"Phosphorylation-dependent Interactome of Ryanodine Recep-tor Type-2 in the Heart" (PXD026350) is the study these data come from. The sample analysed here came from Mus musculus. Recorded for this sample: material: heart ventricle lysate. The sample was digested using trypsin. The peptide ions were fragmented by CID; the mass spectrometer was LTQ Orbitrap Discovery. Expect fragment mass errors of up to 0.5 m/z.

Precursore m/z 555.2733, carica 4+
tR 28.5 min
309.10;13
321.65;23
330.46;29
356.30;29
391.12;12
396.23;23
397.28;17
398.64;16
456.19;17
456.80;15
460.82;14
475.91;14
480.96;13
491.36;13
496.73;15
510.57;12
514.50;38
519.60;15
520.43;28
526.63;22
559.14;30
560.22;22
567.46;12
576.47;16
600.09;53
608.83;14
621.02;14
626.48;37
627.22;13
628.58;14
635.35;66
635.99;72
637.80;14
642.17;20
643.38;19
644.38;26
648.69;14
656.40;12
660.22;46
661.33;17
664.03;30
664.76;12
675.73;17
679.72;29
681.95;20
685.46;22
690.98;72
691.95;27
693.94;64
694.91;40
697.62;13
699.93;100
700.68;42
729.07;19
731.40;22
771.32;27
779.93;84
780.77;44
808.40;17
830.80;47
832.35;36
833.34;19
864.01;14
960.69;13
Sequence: H[+57.0215]NSYTC[+57.0215]EATHKTSTSPIVK
Conf.: 55%
Could also be: [+57.0215]-HNSYTC[+57.0215]EATHKTSTSPIVK [30%]
Positional isomers that this scan does not fully resolve.
Precursor neutral mass: 2217.064 Da
Peak labels under the best match:
* 456.19 = y4+
* 644.38 = y6+ +TS
* 731.40 = y7+ +S
* 832.35 = y8+ +T
* 960.69 = y9+ +K
* 480.96 = y9++
* 600.09 = y11++ +TH
* 635.35 = y12++ +A
* 699.93 = y13++ +E
* 779.93 = y14++ +C[+57.0215]
* 830.80 = y15++ +T
* 309.10 = b2+ +H[+57.0215]N
* 396.23 = b3+ +S
* 559.14 = b4+ +Y
* 660.22 = b5+ +T
* 693.94 = b11++
* 642.17 = b5-H2O+
* 661.33 = b5+ isotope
* 833.34 = y8+ isotope